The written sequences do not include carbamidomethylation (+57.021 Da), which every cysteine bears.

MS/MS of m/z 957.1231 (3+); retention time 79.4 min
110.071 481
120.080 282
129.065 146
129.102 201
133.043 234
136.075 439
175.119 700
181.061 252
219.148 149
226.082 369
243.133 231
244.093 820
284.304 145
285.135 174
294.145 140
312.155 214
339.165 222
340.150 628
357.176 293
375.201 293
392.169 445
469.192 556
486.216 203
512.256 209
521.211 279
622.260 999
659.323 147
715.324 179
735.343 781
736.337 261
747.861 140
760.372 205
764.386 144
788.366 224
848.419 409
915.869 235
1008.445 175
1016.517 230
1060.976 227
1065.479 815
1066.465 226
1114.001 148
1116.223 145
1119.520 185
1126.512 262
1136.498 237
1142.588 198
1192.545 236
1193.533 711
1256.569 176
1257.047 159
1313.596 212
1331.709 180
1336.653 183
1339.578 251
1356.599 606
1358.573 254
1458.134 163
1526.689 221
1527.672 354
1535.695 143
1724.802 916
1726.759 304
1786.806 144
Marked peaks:
622.260 → y5
1724.802 → y16
244.093 → b2
1065.479 → y9
735.343 → y6
1193.533 → y11
175.119 → y1
340.150 → b3-NH3
1356.599 → y12
469.192 → b4-NH3
110.071 → immonium H
392.169 → y3
136.075 → immonium Y
848.419 → y7
226.082 → b2-H2O
357.176 → b3
375.201 → internal FVQ
120.080 → immonium F
521.211 → y4
1126.512 → b9-H2O
1339.578 → y12-NH3
1136.498 → y10
133.043 → immonium C(cam)
243.133 → internal LE
339.165 → b3-H2O
1526.689 → y14
512.256 → internal VQFH
486.216 → b4
715.324 → b6-NH3
1256.569 → y22²⁺
1008.445 → y8
285.135 → internal FH
129.065 → internal GA
1786.806 → b16-NH3
747.861 → b13-H2O²⁺
Best candidate: QDLEFVQFHPTGIYGAGCLITEGCR picked at isotope +1
How sure: probable
Alternatives: none in contention
Formula: C126H190N34O39S2; Calculated mass: 2867.3371 Da; Explained intensity: 71%; Protein match: Succinate dehydrogenase [ubiquinone] flavoprotein subunit, mitochondrial (SDHA, P31040); Protein positions: 288-312; Species: Homo sapiens; Precursor neutral mass: 2868.347 Da (M+1 peak); Order not shown by the fragments: Q1-D2, F5-H9, P10-T11, G12-I13, G23-C24

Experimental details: The analysed material came from Homo sapiens. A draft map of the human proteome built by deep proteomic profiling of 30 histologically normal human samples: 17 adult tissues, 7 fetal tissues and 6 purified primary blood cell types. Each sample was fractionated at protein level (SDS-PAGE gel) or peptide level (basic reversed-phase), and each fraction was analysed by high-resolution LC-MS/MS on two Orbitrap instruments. Experimental condition: clinical group: histologically normal; time: adult; material: B cells; extract: SDS-PAGE gel protein fractionation; method: gel fractionation, LTQ Orbitrap Elite; fraction: 24. Peptide fragmentation: HCD.